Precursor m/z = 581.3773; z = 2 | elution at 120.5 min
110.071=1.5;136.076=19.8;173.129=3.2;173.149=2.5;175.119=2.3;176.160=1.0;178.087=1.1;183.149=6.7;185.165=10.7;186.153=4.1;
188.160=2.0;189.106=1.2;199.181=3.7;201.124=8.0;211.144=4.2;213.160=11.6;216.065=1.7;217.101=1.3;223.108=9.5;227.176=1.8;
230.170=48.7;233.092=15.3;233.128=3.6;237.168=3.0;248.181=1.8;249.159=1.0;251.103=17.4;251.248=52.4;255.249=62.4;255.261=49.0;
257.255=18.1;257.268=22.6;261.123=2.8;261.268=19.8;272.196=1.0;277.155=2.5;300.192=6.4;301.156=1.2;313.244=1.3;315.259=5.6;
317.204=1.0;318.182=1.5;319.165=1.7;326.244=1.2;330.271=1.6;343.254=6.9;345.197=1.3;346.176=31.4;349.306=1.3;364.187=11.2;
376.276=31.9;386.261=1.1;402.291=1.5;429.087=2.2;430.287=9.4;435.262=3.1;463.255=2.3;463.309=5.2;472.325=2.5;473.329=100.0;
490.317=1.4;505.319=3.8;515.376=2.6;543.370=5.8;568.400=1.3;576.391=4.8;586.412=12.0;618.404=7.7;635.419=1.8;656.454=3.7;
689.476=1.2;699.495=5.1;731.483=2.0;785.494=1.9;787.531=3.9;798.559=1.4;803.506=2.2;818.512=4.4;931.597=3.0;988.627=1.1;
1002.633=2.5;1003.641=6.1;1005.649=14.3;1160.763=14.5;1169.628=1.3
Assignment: YSLVIIPK(tmt)
Assignment confidence: almost certain
Mods: a TMT 6/10/11-plex tag on K8
Chemical formula: C54[13C]4H97N10[15N]O13
Calculated mass: 1160.7372 Da
Share of listed intensity explained: 42%
Bond coverage: 6 of 7
Protein: Mitochondrial pyruvate carrier (A0A3Q2E8Q8)
Protein positions: 80-87
Protein's organism: Cyprinodon variegatus
Matched peaks: imm(Y) (136.076), a(2)+ (223.108), tag ion (230.170), b(2)-H2O+ (233.092), b(2)+ (251.103), int. SLV (300.192), int. LVI (326.244), b(3)-H2O+ (346.176), b(3)+ (364.187), y(1)+ (376.276), a(4)+ (435.262), b(4)+ (463.255), y(2)+ (473.329), y(3)-H2O+ (568.400), y(3)+ (586.412), y(4)+ (699.495), y(5)+ (798.559)

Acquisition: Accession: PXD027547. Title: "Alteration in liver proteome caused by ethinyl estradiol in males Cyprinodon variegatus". The sample material stems from Cyprinodon variegatus. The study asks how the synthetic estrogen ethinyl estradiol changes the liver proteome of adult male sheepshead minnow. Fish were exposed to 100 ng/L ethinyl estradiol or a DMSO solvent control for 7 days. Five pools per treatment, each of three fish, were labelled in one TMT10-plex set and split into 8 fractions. Conditions of this sample: run type: fraction series; material: liver; sex: male; TMT mix: 5 ethinyl estradiol 100 ng/L pools and 5 solvent control (DMSO) pools; time: 7 days exposure. Digested with trypsin. Mass spectrometer: LTQ Orbitrap Elite.